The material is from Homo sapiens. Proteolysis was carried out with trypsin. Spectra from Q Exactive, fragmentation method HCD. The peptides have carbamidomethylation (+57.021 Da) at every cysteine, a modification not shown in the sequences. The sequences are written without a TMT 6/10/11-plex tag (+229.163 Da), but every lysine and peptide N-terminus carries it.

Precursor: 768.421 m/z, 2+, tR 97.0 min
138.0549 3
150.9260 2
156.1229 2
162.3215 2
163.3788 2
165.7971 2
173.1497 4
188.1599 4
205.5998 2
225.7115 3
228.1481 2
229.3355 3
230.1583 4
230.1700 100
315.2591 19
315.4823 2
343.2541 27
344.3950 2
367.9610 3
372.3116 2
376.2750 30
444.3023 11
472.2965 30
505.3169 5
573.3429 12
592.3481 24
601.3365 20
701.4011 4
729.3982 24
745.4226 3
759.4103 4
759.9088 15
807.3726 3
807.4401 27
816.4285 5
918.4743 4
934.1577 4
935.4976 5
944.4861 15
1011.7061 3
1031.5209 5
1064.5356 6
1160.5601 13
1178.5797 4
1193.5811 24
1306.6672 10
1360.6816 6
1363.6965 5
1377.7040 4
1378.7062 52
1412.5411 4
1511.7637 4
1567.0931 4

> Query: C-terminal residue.
It is lysine (K).

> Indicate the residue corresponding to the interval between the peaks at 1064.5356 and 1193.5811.
The difference is 129.0455, which corresponds to glutamate (E), residue mass 129.0426.

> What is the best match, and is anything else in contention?
IEEQSQSEK [0.99]

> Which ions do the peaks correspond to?
230.1700 (cleaved tag), 472.2965 (b2+), 376.2750 (y1+), 807.4401 (y5+), 343.2541 (b1+), 1193.5811 (y8+), 592.3481 (y3+), 729.3982 (b4+), 601.3365 (b3+), 315.2591 (a1+), 759.9088 (precursor-NH3++), 944.4861 (b6+), 1160.5601 (b8+), 573.3429 (a3+), 444.3023 (a2+), 1064.5356 (y7+), 505.3169 (y2+), 1031.5209 (b7+), 816.4285 (b5+), 935.4976 (y6+), 918.4743 (y6-NH3+), 759.4103 (precursor-H2O++), 701.4011 (a4+)

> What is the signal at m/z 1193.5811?
Identity of m/z 1193.5811: y8+ - the last 8 residues (EEQSQSEK), charge 1+.

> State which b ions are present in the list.
b1, b2, b3, b4, b5, b6, b7 and b8.